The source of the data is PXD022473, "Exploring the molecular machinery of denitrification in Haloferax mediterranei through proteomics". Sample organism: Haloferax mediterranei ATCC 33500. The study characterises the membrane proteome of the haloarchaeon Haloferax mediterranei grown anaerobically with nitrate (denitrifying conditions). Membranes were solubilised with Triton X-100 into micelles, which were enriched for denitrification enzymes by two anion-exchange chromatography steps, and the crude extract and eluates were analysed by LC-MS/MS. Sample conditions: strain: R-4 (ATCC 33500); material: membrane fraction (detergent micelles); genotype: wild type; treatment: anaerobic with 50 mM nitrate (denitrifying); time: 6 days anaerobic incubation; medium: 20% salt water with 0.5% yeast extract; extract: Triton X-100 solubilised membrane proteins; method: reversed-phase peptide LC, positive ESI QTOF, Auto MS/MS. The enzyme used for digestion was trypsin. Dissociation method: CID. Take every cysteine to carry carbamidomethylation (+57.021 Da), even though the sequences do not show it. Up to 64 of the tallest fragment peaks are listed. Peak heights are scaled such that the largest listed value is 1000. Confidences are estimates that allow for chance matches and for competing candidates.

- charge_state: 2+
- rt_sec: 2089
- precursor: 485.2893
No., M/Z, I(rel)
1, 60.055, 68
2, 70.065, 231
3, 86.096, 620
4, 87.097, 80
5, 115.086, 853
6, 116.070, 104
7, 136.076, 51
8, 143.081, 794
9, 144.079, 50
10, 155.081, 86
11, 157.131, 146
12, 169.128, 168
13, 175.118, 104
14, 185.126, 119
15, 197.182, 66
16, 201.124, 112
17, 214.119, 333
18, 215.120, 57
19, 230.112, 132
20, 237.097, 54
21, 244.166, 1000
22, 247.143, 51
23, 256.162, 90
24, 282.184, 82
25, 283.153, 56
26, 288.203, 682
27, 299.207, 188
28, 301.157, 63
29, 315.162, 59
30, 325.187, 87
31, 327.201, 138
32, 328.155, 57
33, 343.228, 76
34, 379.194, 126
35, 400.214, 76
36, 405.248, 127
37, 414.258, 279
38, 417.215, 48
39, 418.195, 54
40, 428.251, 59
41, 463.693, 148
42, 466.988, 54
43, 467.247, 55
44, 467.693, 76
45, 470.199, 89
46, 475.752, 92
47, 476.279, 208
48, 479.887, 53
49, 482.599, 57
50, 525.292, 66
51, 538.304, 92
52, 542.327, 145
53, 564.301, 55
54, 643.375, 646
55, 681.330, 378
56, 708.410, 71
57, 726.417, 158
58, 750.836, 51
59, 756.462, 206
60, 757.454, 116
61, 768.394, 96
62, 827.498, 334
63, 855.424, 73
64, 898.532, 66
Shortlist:
#1 AAALTQAVPK - 0.99
Chemical formula: C43H76N12O13
Calculated monoisotopic mass: 968.5655 Da
Share of listed intensity explained: 61%
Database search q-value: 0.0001
Protein match: CBS domain-containing protein (cbs, I3R769)
Location: 63-72
Species: Haloferax mediterranei
Neutral mass: 968.564 Da
Residues whose order the peaks leave open: Q6-A7, P9-K10
Assigned peaks:
imm. P	70.065
imm. L/I	86.096
a(2)	115.086
b(2)	143.081
b(3)	214.119
TQ internal	230.112
y(2)	244.166
a(4)	299.207
b(4)	327.201
y(3)	343.228
y(8)-H2O²⁺	405.248
y(8)²⁺	414.258
b(5)	428.251
parent-H2O²⁺	476.279
b(6)-H2O	538.304
y(5)	542.327
y(6)	643.375
b(8)-H2O	708.410
b(8)	726.417
y(7)	756.462
y(8)	827.498
y(9)	898.532